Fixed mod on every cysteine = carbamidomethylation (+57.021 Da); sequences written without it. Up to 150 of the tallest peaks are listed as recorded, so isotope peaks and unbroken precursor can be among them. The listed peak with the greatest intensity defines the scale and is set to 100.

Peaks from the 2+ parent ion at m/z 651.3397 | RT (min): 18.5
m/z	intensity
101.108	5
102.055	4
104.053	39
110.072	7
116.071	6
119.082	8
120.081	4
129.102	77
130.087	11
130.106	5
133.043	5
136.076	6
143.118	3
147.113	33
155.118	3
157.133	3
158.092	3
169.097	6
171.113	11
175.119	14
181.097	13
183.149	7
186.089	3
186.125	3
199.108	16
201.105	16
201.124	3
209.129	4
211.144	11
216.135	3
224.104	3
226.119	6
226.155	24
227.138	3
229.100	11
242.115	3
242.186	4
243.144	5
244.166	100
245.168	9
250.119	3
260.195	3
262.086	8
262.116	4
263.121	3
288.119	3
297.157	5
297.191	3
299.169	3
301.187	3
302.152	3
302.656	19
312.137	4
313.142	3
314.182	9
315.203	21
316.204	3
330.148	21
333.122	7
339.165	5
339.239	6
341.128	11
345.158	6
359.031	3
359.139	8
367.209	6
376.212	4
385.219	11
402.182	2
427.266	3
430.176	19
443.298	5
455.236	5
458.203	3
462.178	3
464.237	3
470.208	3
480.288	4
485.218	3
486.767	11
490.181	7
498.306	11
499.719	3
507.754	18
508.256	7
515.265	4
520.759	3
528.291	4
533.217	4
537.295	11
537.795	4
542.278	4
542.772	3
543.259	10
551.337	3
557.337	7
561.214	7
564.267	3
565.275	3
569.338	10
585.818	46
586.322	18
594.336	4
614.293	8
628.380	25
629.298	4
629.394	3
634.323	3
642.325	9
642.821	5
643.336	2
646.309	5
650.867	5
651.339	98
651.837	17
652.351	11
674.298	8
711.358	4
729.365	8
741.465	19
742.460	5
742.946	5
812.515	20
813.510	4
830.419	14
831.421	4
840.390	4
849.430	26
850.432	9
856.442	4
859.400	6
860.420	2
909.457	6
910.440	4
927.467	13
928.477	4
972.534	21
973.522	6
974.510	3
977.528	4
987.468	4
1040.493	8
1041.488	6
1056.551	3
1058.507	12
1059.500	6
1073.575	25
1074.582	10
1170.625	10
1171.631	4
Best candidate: MPTCAIANKAPK
P(correct): 99%
PTMs: only the fixed ones
Elemental formula: C55H96N16O16S2
Calculated mass: 1300.6632 Da
Backbone bonds with an ion: 11 of 11
From protein: Acetyl coenzyme A hydrolase transferase (EmuJ_001087900, A0A068YM40)
Taxon: Echinococcus multilocularis
Residues the ladder does not order: none
Annotated peaks: 101.108 [imm. K], 104.053 [imm. M], 129.102 [y1-H2O], 130.087 [y1-NH3], 130.106 [y1-H2O 13C], 133.043 [imm. C(cam)], 147.113 [y1], 158.092 [int. AN-CO], 169.097 [int. AP], 171.113 [int. PT-CO], 181.097 [int. PT-H2O], 186.089 [int. AN], 199.108 [int. PT], 201.105 [a2], 226.155 [y2-H2O], 227.138 [y2-NH3], 229.100 [b2], 243.144 [int. NK], 244.166 [y2], 245.168 [y2 13C], 262.086 [int. TC], 297.191 [y3-H2O], 299.169 [int. IAN], 302.152 [a3], 312.137 [b3-H2O], 314.182 [int. ANK], 315.203 [y3], 316.204 [y3 13C], 330.148 [b3], 333.122 [int. TCA], 341.128 [int. PTC-H2O], 345.158 [int. CAI], 359.139 [int. PTC], 385.219 [int. ANKA], 427.266 [int. IANK], 430.176 [int. PTCA], 443.298 [y4], 486.767 [y9++], 490.181 [b4], 520.759 [b10-H2O++], 528.291 [y10-H2O++], 533.217 [a5], 537.295 [y10++], 537.795 [y10++ 13C], 543.259 [int. PTCAI], 557.337 [y5], 561.214 [b5], 585.818 [y11++], 586.322 [y11++ 13C], 614.293 [int. PTCAIA], 628.380 [y6], 642.325 [p-H2O++], 642.821 [p-H2O++ 13C], 646.309 [a6], 651.339 [p++], 651.837 [p++ 13C], 674.298 [b6], 741.465 [y7], 812.515 [y8], 972.534 [y9], 987.468 [b9], 1040.493 [b10-H2O], 1041.488 [b10-H2O 13C], 1056.551 [y10-NH3], 1058.507 [b10], 1073.575 [y10], 1074.582 [y10 13C], 1170.625 [y11], 1171.631 [y11 13C]

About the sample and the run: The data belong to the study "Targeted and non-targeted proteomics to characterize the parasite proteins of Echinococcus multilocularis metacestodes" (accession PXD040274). The sample was taken from Echinococcus multilocularis. The sample: material: metacestode vesicle tissue; method: nanoLC C18, Q Exactive, data-dependent label-free. The digest was prepared with trypsin. The method of fragmentation was HCD.